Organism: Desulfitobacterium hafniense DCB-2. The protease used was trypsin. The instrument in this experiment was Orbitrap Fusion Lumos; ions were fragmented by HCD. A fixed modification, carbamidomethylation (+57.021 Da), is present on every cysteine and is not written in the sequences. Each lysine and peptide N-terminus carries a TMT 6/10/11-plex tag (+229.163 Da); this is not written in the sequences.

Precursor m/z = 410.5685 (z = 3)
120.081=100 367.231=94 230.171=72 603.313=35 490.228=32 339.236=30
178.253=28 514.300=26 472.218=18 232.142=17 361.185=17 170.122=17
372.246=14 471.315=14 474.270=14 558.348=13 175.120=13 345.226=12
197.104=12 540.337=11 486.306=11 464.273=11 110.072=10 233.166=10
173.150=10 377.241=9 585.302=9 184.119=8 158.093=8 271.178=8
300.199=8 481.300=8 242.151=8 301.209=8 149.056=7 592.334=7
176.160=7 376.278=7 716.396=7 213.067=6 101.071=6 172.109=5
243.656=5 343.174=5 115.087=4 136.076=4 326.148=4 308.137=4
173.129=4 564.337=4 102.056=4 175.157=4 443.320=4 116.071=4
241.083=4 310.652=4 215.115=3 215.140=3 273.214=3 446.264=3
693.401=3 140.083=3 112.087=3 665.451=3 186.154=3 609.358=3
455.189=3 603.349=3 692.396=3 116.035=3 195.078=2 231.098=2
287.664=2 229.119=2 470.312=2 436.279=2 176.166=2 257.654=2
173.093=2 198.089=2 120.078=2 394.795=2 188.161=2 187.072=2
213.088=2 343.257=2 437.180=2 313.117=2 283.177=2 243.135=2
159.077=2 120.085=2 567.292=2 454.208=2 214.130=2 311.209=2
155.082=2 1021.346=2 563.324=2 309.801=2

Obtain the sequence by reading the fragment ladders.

The precursor is at m/z 410.5685, its charge is 3+, and its neutral mass is 1228.684 Da.

y series (read from the C-terminus; start 19.018, water plus a proton):
y 345.226: +326.208 = an unassigned stretch
y 474.270: +129.044 = E
y 603.313: +129.043 = E
y 716.396: +113.083 = L/I
Delta (MH+ - last y): 513.29 = maybe F + H, after taking off the terminal +229.16; order not shown

In the b series, reading runs from the N-terminus and begins at a proton (1.007):
b1 367.231: +366.224 = H with the terminal +229.16
b2 514.300: +147.069 = F

From these steps alone: HFLEE[326.208]. L = Leu or Ile.

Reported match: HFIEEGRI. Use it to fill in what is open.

- GRI: calculated 326.207, observed 326.208
Peptide mass: 1228.677 Da (calculated).

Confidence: fairly confident
Identified fragments:
120.081: F immonium
367.231: b1+
230.171: tag ion
603.313: y5+
339.236: a1+
514.300: b2+
472.218: internal EEGR
474.270: y4+
345.226: y3+
486.306: a2+
110.072: H immonium
585.302: y5-H2O+
184.119: b1++
271.178: y2-NH3+
716.396: y6+
343.174: internal EGR
102.056: E immonium
112.087: R-NH3 immonium
257.654: b2++